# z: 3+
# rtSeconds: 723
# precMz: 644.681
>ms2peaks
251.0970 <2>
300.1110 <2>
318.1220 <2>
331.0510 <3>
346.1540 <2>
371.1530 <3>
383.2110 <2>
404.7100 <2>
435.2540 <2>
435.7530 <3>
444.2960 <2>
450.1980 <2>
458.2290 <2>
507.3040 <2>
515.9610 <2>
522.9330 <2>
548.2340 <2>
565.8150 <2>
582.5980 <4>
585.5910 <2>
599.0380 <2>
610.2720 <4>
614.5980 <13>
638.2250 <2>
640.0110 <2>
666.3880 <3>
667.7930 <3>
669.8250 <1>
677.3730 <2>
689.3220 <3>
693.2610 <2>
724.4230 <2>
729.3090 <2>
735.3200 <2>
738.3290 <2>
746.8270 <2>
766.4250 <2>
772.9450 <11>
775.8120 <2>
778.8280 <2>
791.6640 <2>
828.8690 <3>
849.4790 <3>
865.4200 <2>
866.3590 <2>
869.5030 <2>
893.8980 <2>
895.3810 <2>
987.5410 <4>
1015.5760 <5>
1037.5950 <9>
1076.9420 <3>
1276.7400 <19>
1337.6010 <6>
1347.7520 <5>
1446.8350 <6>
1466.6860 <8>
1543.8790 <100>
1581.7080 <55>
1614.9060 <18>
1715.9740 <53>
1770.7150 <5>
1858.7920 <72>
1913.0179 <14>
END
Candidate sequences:
- SETAPVAPAAPAPAEKTPVK (prob. 90%)
Formula: C86H142N22O28
Theoretical neutral mass: 1931.0364 Da
Backbone bonds with an ion: 8 of 19
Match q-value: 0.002
Neutral mass: 1931.021 Da
Order taken from the database: S1-E2, P8-A10, P11-A12, P13-K20
Annotation: 371.1530: b4-H2O, 435.2540: y8²⁺, 849.4790: y18-H2O²⁺, 869.5030: y8, 1037.5950: y10, 1276.7400: y13, 1347.7520: y14, 1446.8350: y15, 1543.8790: y16, 1614.9060: y17, 1715.9740: y18

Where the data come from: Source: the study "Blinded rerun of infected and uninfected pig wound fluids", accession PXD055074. Sample organism: Sus scrofa domesticus. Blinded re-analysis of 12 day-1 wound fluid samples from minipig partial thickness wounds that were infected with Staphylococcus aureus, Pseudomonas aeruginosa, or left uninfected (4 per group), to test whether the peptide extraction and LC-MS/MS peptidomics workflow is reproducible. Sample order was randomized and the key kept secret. Digestion enzyme: trypsin. MS used: timsTOF HT.